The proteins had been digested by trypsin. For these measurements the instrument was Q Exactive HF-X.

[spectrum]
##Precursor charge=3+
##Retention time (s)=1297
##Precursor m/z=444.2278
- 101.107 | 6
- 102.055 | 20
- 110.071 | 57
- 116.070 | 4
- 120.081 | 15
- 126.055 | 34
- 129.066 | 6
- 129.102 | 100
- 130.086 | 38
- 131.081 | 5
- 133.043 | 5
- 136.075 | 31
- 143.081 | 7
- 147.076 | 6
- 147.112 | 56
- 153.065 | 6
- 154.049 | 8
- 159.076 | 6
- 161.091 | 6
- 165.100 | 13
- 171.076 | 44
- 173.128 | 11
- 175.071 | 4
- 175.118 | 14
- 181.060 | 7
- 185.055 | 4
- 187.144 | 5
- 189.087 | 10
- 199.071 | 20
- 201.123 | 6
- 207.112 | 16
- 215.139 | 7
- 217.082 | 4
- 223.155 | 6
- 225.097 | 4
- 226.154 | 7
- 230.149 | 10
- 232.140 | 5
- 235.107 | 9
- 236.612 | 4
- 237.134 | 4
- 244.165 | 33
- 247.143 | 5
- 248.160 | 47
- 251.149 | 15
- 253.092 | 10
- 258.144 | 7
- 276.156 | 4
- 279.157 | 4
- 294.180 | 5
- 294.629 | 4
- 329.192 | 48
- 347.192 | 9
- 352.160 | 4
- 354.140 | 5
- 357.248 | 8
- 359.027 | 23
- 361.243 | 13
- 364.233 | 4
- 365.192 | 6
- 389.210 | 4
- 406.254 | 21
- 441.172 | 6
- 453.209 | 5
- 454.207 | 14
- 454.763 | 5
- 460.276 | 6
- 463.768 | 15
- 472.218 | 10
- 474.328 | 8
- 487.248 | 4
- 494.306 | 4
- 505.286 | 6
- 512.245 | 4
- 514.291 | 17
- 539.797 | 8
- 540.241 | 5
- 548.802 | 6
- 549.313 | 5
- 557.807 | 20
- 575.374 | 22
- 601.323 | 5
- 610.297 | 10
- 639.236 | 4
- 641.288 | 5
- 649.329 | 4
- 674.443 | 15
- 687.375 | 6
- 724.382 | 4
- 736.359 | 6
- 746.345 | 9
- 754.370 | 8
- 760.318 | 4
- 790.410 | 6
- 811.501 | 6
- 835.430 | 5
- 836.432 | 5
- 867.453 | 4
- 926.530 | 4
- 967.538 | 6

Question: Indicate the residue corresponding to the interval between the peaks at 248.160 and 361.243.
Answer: They sit 113.083 apart, and that matches leucine or isoleucine (L/I) (residue mass 113.084).

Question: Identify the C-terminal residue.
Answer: Lysine, i.e. K.

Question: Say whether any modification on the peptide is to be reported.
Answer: No, none.

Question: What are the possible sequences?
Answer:
  ESSTDHVTLITK (probable)

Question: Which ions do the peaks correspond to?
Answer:
mz,ion
147.11,y1
248.16,y2
361.24,y3
474.33,y4
575.37,y5
674.44,y6
811.50,y7
406.25,y7(2+)
926.53,y8
463.77,y8(2+)
514.29,y9(2+)
557.81,y10(2+)
601.32,y11(2+)
217.08,b2
129.10,y1-H2O
130.09,y1-NH3
230.15,y2-H2O
116.07,y2-NH3(2+)
454.76,y8-H2O(2+)
505.29,y9-H2O(2+)
548.80,y10-H2O(2+)
199.07,b2-H2O
639.24,b6-H2O
102.06,a1
189.09,a2
352.16,int(DHV)
354.14,int(TDH)
441.17,int(STDH)
453.21,int(TDHV)
101.11,imm. K
110.07,imm. H

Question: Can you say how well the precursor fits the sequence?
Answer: Against the calculated m/z of 444.2331, the error is -12.0 ppm.

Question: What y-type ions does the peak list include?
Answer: y1, y2, y3, y4, y5, y6, y7, y8, y9, y10 and y11.

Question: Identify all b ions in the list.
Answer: b2.